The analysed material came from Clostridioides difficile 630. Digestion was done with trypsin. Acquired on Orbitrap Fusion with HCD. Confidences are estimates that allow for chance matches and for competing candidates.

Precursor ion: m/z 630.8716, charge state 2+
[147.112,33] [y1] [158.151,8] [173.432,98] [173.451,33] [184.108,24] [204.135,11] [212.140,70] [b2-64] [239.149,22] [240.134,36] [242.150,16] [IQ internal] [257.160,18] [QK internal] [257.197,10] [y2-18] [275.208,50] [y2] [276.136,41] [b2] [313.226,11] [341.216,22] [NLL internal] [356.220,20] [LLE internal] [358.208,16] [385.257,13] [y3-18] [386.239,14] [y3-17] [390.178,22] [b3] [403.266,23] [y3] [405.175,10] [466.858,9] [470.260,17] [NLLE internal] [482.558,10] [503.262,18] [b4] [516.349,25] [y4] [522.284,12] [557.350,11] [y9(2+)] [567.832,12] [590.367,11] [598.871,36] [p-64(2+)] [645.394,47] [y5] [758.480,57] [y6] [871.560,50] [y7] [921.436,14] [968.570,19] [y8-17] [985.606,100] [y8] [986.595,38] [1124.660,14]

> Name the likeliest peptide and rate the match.
M[Oxidation]KNLLEIQKK
Confidence: almost certain, 99%

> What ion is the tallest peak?
The m/z 985.606 peak is y8, meaning the last 8 residues (NLLEIQKK), charge 1+.

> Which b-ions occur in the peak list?
b2, b3 and b4.

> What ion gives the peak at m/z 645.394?
The annotation at m/z 645.394 is y5, which stands for the last 5 residues (EIQKK), charge 1+.

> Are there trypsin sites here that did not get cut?
2 missed: after K2 and K9.